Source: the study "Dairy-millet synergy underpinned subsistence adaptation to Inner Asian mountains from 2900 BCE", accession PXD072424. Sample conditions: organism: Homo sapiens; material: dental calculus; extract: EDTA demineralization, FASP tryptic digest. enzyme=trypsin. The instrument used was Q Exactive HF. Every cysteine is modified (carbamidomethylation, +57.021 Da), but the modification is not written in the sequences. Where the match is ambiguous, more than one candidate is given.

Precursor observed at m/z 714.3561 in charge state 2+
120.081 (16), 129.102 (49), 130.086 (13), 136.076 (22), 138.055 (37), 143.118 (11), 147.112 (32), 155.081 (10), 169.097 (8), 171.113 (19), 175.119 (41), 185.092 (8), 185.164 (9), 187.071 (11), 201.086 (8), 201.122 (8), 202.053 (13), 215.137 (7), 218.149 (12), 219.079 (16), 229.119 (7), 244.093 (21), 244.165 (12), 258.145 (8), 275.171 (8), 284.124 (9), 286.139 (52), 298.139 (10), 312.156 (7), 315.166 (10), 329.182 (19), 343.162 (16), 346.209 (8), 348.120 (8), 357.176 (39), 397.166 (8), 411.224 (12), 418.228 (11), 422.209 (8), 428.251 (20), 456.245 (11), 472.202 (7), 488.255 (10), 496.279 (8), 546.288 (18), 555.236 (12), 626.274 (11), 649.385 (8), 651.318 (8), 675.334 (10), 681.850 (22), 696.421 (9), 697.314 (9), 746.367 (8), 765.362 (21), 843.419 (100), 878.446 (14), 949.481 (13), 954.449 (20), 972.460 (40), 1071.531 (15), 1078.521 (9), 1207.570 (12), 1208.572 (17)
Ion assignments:
- y1-H2O, 129.10
- y1-NH3, 130.09
- a2, 143.12
- y1, 147.11
- internal PA, 169.10
- b2, 171.11
- internal DA, 187.07
- internal AE, 201.09
- y2-NH3, 201.12
- y2, 218.15
- internal VE, 229.12
- internal GDA, 244.09
- a3, 258.15
- b3, 286.14
- internal EPA, 298.14
- a4, 329.18
- internal GDAV, 343.16
- b4, 357.18
- y4, 418.23
- y9(2+), 422.21
- a5, 428.25
- b5, 456.25
- y6, 546.29
- internal PAEGAE, 555.24
- y7, 675.33
- y8, 746.37
- y9, 843.42
- y10-H2O, 954.45
- y10, 972.46
- y11, 1071.53
Possible sequences:
#1 LGDAVEPAEGAEAAK | confident, 99%
Chemical formula: C60H98N16O24
Calculated mass: 1426.6940 Da
Backbone bonds with an ion: 11 of 14
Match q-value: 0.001